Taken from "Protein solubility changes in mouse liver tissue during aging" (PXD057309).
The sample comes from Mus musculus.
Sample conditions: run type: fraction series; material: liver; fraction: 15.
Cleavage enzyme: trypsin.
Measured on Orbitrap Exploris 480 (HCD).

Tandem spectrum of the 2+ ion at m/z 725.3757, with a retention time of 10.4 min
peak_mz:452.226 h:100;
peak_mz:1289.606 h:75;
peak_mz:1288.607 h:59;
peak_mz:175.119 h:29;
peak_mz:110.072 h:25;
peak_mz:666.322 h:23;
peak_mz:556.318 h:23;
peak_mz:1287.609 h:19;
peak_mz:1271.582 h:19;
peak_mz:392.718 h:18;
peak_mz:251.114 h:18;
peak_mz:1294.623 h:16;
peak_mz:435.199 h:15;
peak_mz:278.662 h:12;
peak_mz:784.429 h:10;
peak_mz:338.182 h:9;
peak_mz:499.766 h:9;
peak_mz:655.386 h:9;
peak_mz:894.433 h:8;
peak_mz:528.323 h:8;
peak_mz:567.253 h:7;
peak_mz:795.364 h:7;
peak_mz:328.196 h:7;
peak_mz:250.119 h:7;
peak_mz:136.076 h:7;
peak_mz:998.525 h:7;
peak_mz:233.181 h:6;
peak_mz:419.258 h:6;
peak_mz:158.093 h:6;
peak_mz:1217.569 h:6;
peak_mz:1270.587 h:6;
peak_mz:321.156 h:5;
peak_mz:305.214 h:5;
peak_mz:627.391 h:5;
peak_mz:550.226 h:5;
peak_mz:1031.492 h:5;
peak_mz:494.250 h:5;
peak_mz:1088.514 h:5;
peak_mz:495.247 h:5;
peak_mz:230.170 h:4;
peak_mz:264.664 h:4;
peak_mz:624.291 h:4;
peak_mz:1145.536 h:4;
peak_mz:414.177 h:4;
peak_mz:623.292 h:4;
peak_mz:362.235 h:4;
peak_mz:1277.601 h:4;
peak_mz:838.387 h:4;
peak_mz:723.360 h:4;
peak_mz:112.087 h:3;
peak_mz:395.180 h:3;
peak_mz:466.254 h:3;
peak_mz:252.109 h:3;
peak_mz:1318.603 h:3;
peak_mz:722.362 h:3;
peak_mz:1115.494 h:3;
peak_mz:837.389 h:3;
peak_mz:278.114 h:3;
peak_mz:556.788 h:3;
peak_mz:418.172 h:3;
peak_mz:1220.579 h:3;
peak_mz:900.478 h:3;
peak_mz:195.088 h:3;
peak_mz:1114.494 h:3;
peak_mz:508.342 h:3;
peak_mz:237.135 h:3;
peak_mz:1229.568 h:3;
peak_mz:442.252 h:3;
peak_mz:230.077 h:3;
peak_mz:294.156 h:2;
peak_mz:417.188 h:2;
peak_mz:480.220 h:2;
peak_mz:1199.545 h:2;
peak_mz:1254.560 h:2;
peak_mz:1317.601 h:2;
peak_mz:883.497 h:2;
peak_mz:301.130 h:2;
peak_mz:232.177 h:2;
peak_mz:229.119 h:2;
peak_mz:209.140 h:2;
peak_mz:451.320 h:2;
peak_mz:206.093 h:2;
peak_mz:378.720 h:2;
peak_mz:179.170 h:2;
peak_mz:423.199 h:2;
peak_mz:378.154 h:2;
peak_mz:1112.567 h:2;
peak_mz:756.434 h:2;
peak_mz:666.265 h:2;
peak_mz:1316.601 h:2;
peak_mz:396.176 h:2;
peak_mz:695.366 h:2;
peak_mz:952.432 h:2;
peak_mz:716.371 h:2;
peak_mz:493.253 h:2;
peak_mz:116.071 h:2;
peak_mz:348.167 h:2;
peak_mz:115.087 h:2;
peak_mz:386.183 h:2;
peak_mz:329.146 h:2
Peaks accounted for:
110.072	imm. H
112.087	imm. R-NH3
136.076	imm. Y
158.093	y1-NH3
175.119	y1
195.088	internal-GH
209.140	internal-HV-CO
229.119	internal-VE
230.077	internal-DN
237.135	internal-HV
250.119	internal-NY-CO
278.114	internal-NY
294.156	internal-GHV
305.214	tag ion
321.156	y2-NH3
329.146	internal-VDN
338.182	y2
362.235	b1
392.718	b5²⁺
419.258	b2
423.199	internal-GHVE
435.199	y3-NH3
442.252	b6²⁺
452.226	y3
499.766	b7²⁺
528.323	a3
550.226	y4-NH3
556.318	b3
556.788	b8²⁺
567.253	y4
627.391	a4
655.386	b4
666.322	y5
716.371	p-H2O²⁺
756.434	a5
784.429	b5
795.364	y6
883.497	b6
894.433	y7
998.525	b7
1031.492	y8
1088.514	y9
1112.567	b8
Candidate peptides:
1. (tmtpro)-GGHVEVDNYR (99%)
Calculated mass: 1448.7333 Da
Error: +2.5 ppm
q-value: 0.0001
Protein match: Desmocollin-2 (Dsc2, P55292)
Organism: Mus musculus
Measured neutral mass: 1448.737 Da
Order taken from the database: none